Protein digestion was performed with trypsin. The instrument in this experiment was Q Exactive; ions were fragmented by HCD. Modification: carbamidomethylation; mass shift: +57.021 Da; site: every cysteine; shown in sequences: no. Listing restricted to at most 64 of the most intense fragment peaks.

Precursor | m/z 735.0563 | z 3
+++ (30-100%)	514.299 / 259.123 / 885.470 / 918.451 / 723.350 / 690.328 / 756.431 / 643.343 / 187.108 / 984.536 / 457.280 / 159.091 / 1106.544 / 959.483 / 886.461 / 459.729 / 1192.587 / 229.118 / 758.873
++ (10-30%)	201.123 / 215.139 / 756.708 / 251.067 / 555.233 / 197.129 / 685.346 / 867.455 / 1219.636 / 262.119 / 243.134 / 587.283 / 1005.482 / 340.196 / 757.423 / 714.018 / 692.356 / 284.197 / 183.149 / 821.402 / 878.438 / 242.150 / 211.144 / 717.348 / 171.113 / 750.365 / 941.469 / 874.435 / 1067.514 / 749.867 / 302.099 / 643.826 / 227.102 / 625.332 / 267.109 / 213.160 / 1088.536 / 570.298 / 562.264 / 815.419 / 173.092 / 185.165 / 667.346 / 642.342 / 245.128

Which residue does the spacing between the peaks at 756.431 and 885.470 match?
The gap is 129.039, which matches glutamate (E), residue mass 129.043.

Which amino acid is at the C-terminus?
Lysine (K).

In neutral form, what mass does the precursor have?
First m/z − 1.00728, then × 3: 2202.147 Da.

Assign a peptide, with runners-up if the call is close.
LGIVDGSPYGFLVELEGPNVK - secure

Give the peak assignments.
171.113 → b2
284.197 → b3
457.280 → y4
514.299 → y5
625.332 → y6-H2O
642.342 → b7
643.343 → y6
756.431 → y7
867.455 → y8-H2O
885.470 → y8
941.469 → b10-H2O
959.483 → b10
984.536 → y9
1088.536 → b11-H2O
1106.544 → b11
1219.636 → b12

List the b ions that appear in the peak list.
b2, b3, b7, b10, b11 and b12.

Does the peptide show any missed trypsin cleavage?
It has none.

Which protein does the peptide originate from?
Heat shock 70 kDa protein 17 (HSP70-17, F4JMJ1, Arabidopsis thaliana), residues 428 to 448; it is shared, with other genes numbering 3.